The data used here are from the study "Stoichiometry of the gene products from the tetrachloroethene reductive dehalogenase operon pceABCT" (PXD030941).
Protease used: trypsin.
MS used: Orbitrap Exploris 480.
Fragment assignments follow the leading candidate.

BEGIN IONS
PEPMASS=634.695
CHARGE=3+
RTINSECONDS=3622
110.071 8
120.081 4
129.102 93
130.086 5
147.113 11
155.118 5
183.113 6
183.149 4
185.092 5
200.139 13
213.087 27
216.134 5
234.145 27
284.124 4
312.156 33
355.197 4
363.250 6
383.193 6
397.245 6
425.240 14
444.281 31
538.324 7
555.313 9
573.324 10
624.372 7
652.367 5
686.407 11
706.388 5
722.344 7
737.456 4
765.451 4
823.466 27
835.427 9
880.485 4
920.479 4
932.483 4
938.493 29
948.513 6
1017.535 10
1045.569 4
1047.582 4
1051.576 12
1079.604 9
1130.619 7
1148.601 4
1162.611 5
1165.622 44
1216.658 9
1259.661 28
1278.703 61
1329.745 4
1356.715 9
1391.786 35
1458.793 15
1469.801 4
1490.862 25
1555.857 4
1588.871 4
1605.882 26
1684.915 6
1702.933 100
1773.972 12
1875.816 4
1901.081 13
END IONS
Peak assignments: 1702.933 -> y15; 129.102 -> y1-18; 1278.703 -> y11; 1165.622 -> y10; 1391.786 -> y12; 312.156 -> int PDV; 444.281 -> y4; 938.493 -> y8; 234.145 -> y2; 823.466 -> y7; 213.087 -> int PD; 1605.882 -> y14; 1490.862 -> y13; 1458.793 -> b13; 425.240 -> int PDVI; 200.139 -> b2; 1773.972 -> y16; 1051.576 -> y9; 147.113 -> y1; 686.407 -> y6; 573.324 -> y5; 1079.604 -> b10; 555.313 -> y5-18; 1216.658 -> b11; 110.071 -> immonium H; 538.324 -> int PDVIL; 624.372 -> b6; 1684.915 -> y15-18; 383.193 -> int APDV; 183.113 -> b2-17; 130.086 -> y1-17; 216.134 -> y2-18; 652.367 -> int PDVILN; 185.092 -> int PD-28; 920.479 -> y8-18; 737.456 -> b7; 1329.745 -> b12; 1555.857 -> b14; 1148.601 -> y10-17; 284.124 -> int APD
Interpretation: KAPDVILNIDHIEPISK, probability 0.99
PTMs: none
Calculated monoisotopic mass: 1901.0622 Da
Matched intensity: 83%